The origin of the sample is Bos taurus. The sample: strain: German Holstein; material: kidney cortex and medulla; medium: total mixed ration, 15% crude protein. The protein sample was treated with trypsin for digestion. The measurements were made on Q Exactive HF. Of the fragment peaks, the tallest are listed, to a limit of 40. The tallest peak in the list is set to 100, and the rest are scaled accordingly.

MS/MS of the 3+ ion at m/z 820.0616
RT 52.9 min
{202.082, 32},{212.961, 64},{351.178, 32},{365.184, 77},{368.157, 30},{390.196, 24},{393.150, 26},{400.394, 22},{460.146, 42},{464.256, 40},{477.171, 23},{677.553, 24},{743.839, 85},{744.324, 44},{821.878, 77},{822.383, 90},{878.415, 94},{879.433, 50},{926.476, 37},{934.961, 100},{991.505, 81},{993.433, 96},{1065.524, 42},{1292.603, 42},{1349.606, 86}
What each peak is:
365.184: y3 +SMK
464.256: y4 +V
993.433: y8
1349.606: y12
743.839: y13++ +H
821.878: y15++ +GV
878.415: y16++ +I
934.961: y17++ +L
991.505: y18++ +L
477.171: b5
460.146: b5-NH3
202.082: int(SN)
351.178: int(GVHG)
822.383: y15++ isotope
Candidate: AGSNM(ox)LLIGVHGPTTPC(pam)EEVSMK - high, 90%
PTMs: oxidation on M5 and propionamide on C17
Formula: C103H172N28O35S3
Monoisotopic mass: 2457.1702 Da
Precursor mass error: -2.9 ppm
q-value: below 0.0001
Protein: Filamin B (FLNB, E1BKX7)
Species: Bos taurus
Residues whose order the peaks leave open: A1-M5, G9-V10, G12-T15, P16-E19, S21-K23